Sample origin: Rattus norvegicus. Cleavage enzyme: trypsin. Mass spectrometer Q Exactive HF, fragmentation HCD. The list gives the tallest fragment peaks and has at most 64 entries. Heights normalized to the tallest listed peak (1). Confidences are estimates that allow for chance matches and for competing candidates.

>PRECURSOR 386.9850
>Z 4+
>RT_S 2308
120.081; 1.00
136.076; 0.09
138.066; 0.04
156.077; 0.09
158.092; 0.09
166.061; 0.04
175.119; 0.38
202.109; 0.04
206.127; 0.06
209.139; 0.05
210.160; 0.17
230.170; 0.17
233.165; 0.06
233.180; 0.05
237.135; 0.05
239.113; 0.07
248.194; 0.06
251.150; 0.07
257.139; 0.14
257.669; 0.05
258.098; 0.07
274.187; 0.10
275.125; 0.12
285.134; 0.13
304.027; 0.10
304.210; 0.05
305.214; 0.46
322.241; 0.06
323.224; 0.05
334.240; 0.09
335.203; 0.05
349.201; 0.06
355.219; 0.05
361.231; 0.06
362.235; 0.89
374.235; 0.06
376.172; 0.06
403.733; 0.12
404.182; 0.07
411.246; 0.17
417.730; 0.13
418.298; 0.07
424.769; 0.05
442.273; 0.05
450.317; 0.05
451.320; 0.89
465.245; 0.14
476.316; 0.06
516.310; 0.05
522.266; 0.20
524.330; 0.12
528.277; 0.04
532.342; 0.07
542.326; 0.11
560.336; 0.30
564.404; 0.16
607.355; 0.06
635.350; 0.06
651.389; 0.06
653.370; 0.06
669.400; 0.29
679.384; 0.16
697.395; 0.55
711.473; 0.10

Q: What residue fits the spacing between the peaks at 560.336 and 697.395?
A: The separation is 137.059, consistent with histidine (H) at residue mass 137.059.

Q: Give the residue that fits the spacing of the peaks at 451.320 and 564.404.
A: Difference 113.084, in line with leucine or isoleucine (L/I) (residue mass 113.084).

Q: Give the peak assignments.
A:
m/z 451.320: y1 +K[TMTpro]
m/z 564.404: y2 +I
m/z 711.473: y3 +F
m/z 424.769: y4²⁺ +H
m/z 362.235: b1 +[TMTpro]-G
m/z 560.336: b3 +PT
m/z 697.395: b4 +H
m/z 349.201: b4²⁺
m/z 417.730: b5²⁺ +H
m/z 542.326: b3-H2O
m/z 679.384: b4-H2O
m/z 334.240: a1
m/z 532.342: a3
m/z 669.400: a4
m/z 239.113: TH internal
m/z 257.139: HF-CO internal
m/z 275.125: HH internal
m/z 285.134: HF internal
m/z 376.172: THH internal
m/z 120.081: immonium F
m/z 305.214: intact tag

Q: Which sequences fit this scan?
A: [TMTpro]-GPTHHFIK[TMTpro]
Confidence: 99%

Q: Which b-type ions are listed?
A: b1, b3, b4 and b5.